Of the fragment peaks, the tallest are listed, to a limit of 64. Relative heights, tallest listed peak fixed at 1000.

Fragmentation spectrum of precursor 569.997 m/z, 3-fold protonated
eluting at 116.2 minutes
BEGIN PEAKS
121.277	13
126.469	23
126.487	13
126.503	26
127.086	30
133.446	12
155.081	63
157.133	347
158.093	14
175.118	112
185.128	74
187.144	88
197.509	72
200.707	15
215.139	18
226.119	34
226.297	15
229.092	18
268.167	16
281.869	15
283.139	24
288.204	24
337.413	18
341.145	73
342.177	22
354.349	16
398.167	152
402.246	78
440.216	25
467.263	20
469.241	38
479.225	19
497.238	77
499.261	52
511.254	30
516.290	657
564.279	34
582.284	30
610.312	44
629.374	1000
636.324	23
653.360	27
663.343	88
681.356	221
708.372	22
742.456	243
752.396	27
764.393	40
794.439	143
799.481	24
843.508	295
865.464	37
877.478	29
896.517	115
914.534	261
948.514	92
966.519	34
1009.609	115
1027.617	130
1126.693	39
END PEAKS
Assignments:
175.12 y1
288.20 y2
402.25 y3
516.29 y4
629.37 y5
742.46 y6
843.51 y7
914.53 y8
1027.62 y9
1126.69 y10
185.13 b2
467.26 b5
582.28 b6
681.36 b7
794.44 b8
865.46 b9
966.52 b10
158.09 y1-NH3
499.26 y4-NH3
896.52 y8-H2O
1009.61 y9-H2O
564.28 b6-H2O
663.34 b7-H2O
948.51 b10-H2O
157.13 a2
653.36 a7
127.09 internal GP-CO
155.08 internal GP
187.14 internal TL-CO
215.14 internal TL
226.12 internal PQ
229.09 internal NN
268.17 internal IGP
283.14 internal GPQ
341.15 internal PQD
342.18 internal LNN
398.17 internal GPQD
440.22 internal PQDV
Match: AIGPQDVLATLLNNLR - 99%
PTMs: none | Chemical formula: C75H130N22O23 | Theoretical neutral mass: 1706.9679 Da | Backbone bonds with an ion: 12 of 15 | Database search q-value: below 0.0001

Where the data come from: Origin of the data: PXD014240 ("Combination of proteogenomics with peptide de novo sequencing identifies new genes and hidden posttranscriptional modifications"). This one is from Sordaria macrospora. Sample details: strain: R19027 (wild type); genotype: wild type; genome: PRJNA391581; material: mycelium; time: 7 days; medium: BMM liquid medium; method: trypsin digestion, pH 8. Proteins were subjected to digestion with trypsin.